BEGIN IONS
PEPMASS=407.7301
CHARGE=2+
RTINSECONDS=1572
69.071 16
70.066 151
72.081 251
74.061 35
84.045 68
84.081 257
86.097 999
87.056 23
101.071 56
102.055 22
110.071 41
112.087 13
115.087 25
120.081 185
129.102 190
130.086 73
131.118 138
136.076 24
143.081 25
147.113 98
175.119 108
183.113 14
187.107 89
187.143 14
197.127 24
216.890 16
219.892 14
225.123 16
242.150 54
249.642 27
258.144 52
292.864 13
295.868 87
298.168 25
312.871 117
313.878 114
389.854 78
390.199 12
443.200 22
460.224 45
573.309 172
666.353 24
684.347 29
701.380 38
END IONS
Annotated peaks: 84.045 is Imm-Q-NH3, 86.097 is Imm-L/I, 87.056 is Imm-N, 101.071 is Imm-Q, 112.087 is Imm-R-NH3, 175.119 is y1, 225.123 is b2-NH3, 242.150 is b2, 443.200 is y4-NH3, 460.224 is y4, 573.309 is y5, 684.347 is y6-NH3
Assignment: LQLNGNR - 99%
PTMs: none | Precursor error: -0.1 ppm | Cleavages seen: 3 of 6 | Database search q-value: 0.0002

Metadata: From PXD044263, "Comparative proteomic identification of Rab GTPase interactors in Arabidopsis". The sample material stems from Arabidopsis thaliana. Experimental condition: strain: Col-0; material: roots; treatment: naphthyl acetic acid; dose: 5 µM; time: 3 days after treatment (17 days growth); medium: 0.3x Murashige and Skoog, 1% sucrose, liquid; extract: anti-GFP co-immunoprecipitation of crosslinked microsomes. For digestion, trypsin was used. For these measurements the instrument was Q Exactive.